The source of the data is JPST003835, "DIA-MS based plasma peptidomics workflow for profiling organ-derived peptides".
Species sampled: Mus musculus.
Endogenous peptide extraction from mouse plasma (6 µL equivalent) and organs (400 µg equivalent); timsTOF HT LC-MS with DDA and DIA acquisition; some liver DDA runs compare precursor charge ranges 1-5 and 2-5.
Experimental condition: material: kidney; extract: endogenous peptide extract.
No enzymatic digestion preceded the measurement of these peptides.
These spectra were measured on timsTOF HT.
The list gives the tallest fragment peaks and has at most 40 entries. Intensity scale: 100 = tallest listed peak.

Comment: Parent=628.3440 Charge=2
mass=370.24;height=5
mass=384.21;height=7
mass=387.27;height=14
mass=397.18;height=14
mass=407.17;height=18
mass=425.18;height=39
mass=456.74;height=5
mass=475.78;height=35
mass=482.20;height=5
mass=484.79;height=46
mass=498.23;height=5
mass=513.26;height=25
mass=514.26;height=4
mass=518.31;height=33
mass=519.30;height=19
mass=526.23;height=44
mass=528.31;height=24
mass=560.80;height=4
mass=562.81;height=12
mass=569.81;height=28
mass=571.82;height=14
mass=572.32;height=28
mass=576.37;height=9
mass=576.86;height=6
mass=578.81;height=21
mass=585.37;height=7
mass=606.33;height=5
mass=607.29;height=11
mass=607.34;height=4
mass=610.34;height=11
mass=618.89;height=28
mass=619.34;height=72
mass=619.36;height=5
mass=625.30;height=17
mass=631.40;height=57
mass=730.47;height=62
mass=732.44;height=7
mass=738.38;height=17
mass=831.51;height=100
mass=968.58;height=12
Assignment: [Acetyl]-ASSHTVLMRLV
Probability: 99%
Mods: acetylation on the N-terminus
Formula: C54H94N16O16S
Monoisotopic mass: 1254.6754 Da
Error: -1.6 ppm
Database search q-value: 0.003
Organism: Mus musculus
Order not fixed by the main ion series: none
Assignments: 370.24 = y3-17, 387.27 = y3, 397.18 = a4, 407.17 = b4-18, 425.18 = b4, 475.78 = y8-18^2, 484.79 = y8^2, 498.23 = a5, 513.26 = b9^2, 518.31 = y4, 519.30 = y9-18^2, 526.23 = b5, 528.31 = y9^2, 560.80 = b10-18^2, 562.81 = y10-18^2, 569.81 = b10^2, 571.82 = y10^2, 607.29 = b6-18, 619.34 = prec-18^2, 625.30 = b6, 631.40 = y5, 730.47 = y6, 738.38 = b7, 831.51 = y7, 968.58 = y8